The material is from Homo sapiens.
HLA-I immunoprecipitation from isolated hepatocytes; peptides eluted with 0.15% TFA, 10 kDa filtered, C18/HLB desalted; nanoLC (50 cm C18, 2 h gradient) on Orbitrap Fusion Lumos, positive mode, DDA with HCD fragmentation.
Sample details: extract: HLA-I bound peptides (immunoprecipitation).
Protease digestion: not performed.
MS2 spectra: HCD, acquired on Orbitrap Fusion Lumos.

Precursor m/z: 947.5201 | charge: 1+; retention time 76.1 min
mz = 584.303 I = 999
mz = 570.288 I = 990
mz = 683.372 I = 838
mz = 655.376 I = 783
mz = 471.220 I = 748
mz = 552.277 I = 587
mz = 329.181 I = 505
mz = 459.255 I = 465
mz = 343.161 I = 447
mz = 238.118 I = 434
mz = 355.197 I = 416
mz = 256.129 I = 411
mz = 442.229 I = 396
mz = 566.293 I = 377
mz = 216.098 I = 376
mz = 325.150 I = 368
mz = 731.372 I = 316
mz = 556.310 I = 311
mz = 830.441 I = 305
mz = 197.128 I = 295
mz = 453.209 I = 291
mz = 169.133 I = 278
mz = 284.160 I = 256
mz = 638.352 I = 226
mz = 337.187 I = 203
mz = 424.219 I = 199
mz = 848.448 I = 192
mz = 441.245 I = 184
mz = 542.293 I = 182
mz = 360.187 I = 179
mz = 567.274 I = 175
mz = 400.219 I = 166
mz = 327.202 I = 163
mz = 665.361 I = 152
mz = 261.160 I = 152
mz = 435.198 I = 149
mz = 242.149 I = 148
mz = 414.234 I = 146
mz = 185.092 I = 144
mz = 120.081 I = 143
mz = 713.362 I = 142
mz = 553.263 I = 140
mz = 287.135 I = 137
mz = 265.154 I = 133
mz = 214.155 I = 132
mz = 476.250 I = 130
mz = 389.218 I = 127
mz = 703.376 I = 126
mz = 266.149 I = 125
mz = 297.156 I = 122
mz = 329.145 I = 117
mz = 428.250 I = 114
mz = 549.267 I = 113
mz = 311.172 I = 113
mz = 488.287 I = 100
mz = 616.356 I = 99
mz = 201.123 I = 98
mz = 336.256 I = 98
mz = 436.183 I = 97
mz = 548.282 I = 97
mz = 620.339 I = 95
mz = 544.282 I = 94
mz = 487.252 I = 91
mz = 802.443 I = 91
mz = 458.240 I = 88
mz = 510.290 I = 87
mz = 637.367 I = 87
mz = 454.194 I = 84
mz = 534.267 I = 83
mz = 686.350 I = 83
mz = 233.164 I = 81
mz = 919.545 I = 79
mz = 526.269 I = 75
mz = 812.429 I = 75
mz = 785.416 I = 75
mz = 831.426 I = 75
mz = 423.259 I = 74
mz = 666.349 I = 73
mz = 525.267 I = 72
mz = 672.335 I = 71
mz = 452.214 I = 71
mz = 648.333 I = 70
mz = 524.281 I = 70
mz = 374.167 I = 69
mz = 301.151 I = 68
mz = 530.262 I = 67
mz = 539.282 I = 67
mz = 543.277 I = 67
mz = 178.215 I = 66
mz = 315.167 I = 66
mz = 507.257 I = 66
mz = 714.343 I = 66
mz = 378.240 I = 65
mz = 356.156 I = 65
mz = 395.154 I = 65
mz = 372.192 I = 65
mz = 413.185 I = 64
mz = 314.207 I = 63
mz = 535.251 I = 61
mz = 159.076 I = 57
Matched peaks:
- 120.081: imm. F
- 169.133: a2
- 197.128: b2
- 238.118: int PSA-H2O
- 256.129: int PSA
- 265.154: y2
- 284.160: b3
- 287.135: int ASQ
- 311.172: int SQL-H2O
- 327.202: a4
- 329.181: int SQL
- 337.187: b4-H2O
- 343.161: int PSAS
- 355.197: b4
- 374.167: int SASQ
- 378.240: y3
- 389.218: int QLF
- 400.219: int ASQL
- 414.234: a5
- 424.219: b5-H2O
- 442.229: b5
- 471.220: int PSASQ
- 476.250: int SQLF
- 488.287: y4-H2O
- 542.293: a6
- 552.277: b6-H2O
- 553.263: b6-NH3
- 570.288: b6
- 584.303: int PSASQL
- 655.376: a7
- 665.361: b7-H2O
- 666.349: b7-NH3
- 683.372: b7
- 802.443: a8
- 812.429: b8-H2O
- 830.441: b8
- 831.426: y8-NH3
- 848.448: y8
Putative IDs:
1) VPSASQLFV [near certain, 99%]
Chemical formula: C44H70N10O13 | Precursor mass error: +0.5 ppm | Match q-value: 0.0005 | Protein: SH3KBP1-binding protein 1 (SHKBP1, Q8TBC3) | Location: 514-522 | Measured neutral mass: 946.513 Da | Residues whose order the peaks leave open: none